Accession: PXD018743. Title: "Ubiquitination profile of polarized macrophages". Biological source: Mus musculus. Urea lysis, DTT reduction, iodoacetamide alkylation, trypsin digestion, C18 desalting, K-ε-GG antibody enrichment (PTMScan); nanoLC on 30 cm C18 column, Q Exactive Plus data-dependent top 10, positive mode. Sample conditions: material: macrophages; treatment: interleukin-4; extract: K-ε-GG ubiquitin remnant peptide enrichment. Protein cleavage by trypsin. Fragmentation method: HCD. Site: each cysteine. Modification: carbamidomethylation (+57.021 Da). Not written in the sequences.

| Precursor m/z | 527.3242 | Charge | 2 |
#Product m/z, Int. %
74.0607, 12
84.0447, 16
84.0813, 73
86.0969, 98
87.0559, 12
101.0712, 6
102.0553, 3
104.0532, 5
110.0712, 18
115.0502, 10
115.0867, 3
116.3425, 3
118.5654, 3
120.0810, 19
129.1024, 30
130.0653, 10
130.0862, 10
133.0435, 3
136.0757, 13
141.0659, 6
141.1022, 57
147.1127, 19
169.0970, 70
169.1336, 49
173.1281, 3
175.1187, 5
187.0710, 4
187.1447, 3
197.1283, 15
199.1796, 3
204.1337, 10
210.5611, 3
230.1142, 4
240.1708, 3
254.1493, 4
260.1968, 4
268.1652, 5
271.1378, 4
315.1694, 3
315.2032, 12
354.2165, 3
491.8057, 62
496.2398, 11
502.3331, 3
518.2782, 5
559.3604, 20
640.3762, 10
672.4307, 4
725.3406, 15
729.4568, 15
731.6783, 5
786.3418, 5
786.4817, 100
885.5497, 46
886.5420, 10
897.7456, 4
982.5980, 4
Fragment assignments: 147.1127 (y1 +K), 260.1968 (y2 +L), 502.3331 (y3 +K[+114.0429]), 559.3604 (y4 +G), 729.4568 (y6 +GL), 786.4817 (y7 +G), 885.5497 (y8 +V), 982.5980 (y9 +P), 491.8057 (y9++), 169.0970 (b2 +AP), 268.1652 (b3 +V), 129.1024 (y1-H2O), 130.0862 (y1-NH3), 141.1022 (a2), 240.1708 (a3), 87.0559 (int. GG-CO), 115.0502 (int. GG), 169.1336 (int. PV-CO), 197.1283 (int. PV), 254.1493 (int. PVG), 84.0813 (K-NH3 immonium), 86.0969 (L/I immonium)
Candidates:
1. APVGGLGK[+114.0429]LK [99%]
Modifications: a diglycine remnant of ubiquitin on K8; Chemical formula: C47H84N14O13; From protein: Ubiquitin-protein ligase E3A (Ube3a, O08759); Species: Mus musculus; Precursor neutral mass: 1052.634 Da; Residues the ladder does not order: G5-L6